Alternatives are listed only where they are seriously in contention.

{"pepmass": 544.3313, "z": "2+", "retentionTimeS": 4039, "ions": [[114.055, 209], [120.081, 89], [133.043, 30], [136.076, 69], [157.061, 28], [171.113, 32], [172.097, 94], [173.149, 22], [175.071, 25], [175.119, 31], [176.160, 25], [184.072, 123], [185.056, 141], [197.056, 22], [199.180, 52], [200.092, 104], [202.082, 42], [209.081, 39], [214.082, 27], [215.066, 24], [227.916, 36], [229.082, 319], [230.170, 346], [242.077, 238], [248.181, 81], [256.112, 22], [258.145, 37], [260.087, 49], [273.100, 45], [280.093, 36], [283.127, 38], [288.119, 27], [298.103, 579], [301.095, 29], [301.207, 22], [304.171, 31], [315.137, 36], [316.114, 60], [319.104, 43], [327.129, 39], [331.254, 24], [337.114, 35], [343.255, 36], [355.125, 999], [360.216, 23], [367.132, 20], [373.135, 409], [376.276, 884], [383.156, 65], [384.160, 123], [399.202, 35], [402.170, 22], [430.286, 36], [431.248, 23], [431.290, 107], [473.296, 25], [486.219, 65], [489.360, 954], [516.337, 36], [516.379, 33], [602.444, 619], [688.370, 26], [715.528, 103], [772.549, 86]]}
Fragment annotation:
m/z 376.276: y1
m/z 489.360: y2
m/z 602.444: y3
m/z 715.528: y4
m/z 772.549: y5
m/z 114.055: b1
m/z 229.082: b2
m/z 316.114: b3
m/z 373.135: b4
m/z 486.219: b5
m/z 298.103: b3-H2O
m/z 355.125: b4-H2O
m/z 288.119: a3
m/z 171.113: GL internal
m/z 242.077: DSG-H2O internal
m/z 258.145: SGL internal
m/z 260.087: DSG internal
m/z 230.170: intact tag
Peptide candidates: {"(ac)-ADSGLLLK(tmt)": 0.99}
Chemical formula: C46[13C]4H87N10[15N]O15 | Precursor mass error: -0.7 ppm | Backbone bonds with an ion: 7 of 7 | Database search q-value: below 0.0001 | Protein's organism: Homo sapiens | Residues whose order the peaks leave open: none

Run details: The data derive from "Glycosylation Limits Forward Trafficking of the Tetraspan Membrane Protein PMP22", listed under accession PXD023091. Source species: Homo sapiens. The digest was prepared with trypsin. The method of fragmentation was HCD.